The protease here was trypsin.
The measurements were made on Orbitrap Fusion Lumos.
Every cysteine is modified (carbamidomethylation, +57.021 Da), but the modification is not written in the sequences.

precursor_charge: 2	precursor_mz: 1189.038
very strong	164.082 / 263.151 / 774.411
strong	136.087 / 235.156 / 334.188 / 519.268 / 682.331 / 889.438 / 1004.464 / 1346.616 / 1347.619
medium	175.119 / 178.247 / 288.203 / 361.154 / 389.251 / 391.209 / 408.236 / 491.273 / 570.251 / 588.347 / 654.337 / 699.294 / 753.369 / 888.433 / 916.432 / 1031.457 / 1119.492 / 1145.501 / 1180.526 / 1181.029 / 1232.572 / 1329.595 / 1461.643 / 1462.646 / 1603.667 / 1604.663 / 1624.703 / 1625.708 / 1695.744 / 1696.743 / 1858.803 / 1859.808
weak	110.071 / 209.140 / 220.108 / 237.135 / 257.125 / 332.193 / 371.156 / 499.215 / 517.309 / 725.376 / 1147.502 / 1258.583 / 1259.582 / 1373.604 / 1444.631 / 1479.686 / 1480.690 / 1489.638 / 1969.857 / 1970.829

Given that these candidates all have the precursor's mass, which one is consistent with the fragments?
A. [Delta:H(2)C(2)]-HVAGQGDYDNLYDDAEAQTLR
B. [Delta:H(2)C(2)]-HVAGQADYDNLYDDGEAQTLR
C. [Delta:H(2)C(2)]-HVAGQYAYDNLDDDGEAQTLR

Option C. How many b and y ions does each candidate match? 11 for A, 16 for B and 28 for C.

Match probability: 90%
Peaks accounted for: [(110.071, "imm(H)"), (136.087, "a1"), (164.082, "b1"), (175.119, "y1"), (235.156, "a2"), (257.125, "internal-AGQ"), (263.151, "b2"), (288.203, "y2"), (334.188, "b3"), (389.251, "y3"), (391.209, "b4"), (491.273, "a5"), (517.309, "y4"), (519.268, "b5"), (588.347, "y5"), (654.337, "a6"), (682.331, "b6"), (725.376, "a7"), (753.369, "b7"), (774.411, "y7"), (888.433, "a8"), (889.438, "y8"), (916.432, "b8"), (1004.464, "y9"), (1031.457, "b9"), (1119.492, "y10"), (1145.501, "b10"), (1180.526, "prec-17^2+"), (1181.029, "prec-17^2+ 13C"), (1232.572, "y11"), (1258.583, "b11"), (1259.582, "b11 13C"), (1329.595, "y12-17"), (1346.616, "y12"), (1347.619, "y12 13C"), (1373.604, "b12"), (1444.631, "y13-17"), (1461.643, "y13"), (1462.646, "y13 13C"), (1603.667, "b14"), (1604.663, "b14 13C"), (1624.703, "y14"), (1625.708, "y14 13C"), (1695.744, "y15"), (1696.743, "y15 13C"), (1858.803, "y16"), (1859.808, "y16 13C"), (1969.857, "y17-17"), (1970.829, "b18-18")]